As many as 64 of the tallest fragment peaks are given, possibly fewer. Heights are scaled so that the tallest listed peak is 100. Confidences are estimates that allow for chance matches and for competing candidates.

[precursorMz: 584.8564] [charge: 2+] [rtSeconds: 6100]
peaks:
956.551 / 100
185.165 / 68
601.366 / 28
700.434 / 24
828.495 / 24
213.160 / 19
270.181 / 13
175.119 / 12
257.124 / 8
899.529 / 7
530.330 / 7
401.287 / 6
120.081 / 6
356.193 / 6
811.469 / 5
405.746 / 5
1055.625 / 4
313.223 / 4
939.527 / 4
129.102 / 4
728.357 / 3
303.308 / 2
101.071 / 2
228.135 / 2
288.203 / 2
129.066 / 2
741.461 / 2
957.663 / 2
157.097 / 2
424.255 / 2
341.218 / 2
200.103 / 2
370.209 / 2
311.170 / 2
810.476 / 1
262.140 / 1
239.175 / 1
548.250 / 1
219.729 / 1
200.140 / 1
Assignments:
101.071: imm(Q)
129.066: GA internal
129.102: VG-28 internal
157.097: VG internal
175.119: y(1)
185.165: a(2)
200.103: AQ internal
200.140: QV-28 internal
213.160: b(2)
228.135: QV internal
257.124: GAQ internal
270.181: b(3)
288.203: y(2)
313.223: a(4)
341.218: b(4)
356.193: VGAQ internal
370.209: AQVA internal
401.287: y(3)
405.746: y(7)-18(2+)
530.330: y(4)
601.366: y(5)
700.434: y(6)
810.476: y(7)-18
811.469: y(7)-17
828.495: y(7)
899.529: y(8)
939.527: y(9)-17
956.551: y(9)
1055.625: y(10)
Likeliest peptide: LVGAQVAELIR
Estimated confidence: confident, 99%
Modified residues: none; Intensity explained: 94%; Bonds covered: 10 of 10; Protein: Inactive pancreatic lipase-related protein 1 (Pnliprp1, A0A2B4SNE4); Position in protein: 179-189; Organism: Stylophora pistillata; Residues the ladder does not order: none

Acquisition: Material from Stylophora pistillata was analysed. The study maps spatial protein–protein interactions among the organic matrix proteins embedded in the skeleton of the stony coral Stylophora pistillata. Cleaned, powdered skeleton was chemically cross-linked with BS3, then decalcified in EDTA, giving EDTA-soluble and EDTA-insoluble protein fractions. Cross-linked peptides were identified by tandem mass spectrometry to build interaction networks. The sample: material: skeleton (cleaned skeletal powder); treatment: BS3 cross-linking; extract: EDTA-soluble skeletal organic matrix. Digested with trypsin. The instrument used was Q Exactive HF.